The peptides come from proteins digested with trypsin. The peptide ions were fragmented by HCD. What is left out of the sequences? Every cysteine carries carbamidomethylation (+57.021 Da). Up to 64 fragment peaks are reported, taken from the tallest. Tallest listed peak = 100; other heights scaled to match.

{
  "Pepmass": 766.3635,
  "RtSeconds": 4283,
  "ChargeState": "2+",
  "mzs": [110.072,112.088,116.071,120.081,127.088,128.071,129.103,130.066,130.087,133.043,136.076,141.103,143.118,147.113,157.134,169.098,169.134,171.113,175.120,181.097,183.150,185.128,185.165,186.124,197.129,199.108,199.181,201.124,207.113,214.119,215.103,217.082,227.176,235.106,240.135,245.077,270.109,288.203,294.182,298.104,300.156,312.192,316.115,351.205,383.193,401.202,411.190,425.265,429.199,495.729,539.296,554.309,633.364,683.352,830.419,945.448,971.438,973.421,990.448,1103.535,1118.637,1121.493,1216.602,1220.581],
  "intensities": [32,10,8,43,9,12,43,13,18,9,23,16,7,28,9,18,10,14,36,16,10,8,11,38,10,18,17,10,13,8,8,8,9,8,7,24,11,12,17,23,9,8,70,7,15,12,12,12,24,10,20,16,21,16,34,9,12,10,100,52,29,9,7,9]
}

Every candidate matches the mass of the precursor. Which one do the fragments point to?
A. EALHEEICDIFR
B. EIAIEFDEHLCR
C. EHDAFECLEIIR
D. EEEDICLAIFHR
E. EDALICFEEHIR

Selected: E, EDALICFEEHIR.

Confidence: 0.99
Fragment ions:
mz,ion
175.120,y1
288.203,y2
425.265,y3
554.309,y4
683.352,y5
830.419,y6
990.448,y7
495.729,y7++
1103.535,y8
1216.602,y9
245.077,b2
316.115,b3
429.199,b4
973.421,y7-NH3
298.104,b3-H2O
411.190,b4-H2O
217.082,a2
401.202,a4
157.134,int AL-CO
185.128,int AL
199.181,int LI-CO
227.176,int LI
300.156,int DAL
110.072,imm(H)
112.088,imm(R-NH3)
120.081,imm(F)
133.043,imm(C(cam))